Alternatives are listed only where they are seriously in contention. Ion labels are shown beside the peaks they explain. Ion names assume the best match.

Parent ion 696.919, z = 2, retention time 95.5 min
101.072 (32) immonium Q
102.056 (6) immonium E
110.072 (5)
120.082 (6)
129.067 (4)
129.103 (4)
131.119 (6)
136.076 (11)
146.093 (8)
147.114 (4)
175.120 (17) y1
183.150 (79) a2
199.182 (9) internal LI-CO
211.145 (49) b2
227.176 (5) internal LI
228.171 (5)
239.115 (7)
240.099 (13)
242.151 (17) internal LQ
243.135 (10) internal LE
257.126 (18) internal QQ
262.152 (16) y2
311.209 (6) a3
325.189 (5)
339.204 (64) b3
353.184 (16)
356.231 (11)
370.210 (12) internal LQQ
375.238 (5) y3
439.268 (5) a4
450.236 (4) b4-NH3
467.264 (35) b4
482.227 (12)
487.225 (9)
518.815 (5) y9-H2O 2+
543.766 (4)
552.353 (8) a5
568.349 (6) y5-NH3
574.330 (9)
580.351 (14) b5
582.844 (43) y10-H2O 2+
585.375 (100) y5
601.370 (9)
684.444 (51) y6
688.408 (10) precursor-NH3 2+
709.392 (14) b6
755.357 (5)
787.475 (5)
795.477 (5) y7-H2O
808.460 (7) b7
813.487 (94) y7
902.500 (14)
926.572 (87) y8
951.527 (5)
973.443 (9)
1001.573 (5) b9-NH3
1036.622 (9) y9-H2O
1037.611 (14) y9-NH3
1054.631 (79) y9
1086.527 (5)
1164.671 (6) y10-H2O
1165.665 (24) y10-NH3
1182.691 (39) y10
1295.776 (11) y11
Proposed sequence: PLQQLEVPLISR
Reliability: very strong
Mods: none | Elemental formula: C63H109N17O18 | Calculated monoisotopic mass: 1391.8136 Da | Explained intensity: 84% | Bonds covered: 10 of 11 | Observed mass: 1391.823 Da | Residues the ladder does not order: P8-L9

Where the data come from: Organism of origin: Homo sapiens. Sample conditions: material: saliva; clinical group: healthy. Proteins were proteolysed with trypsin. MS2 fragmentation method: HCD.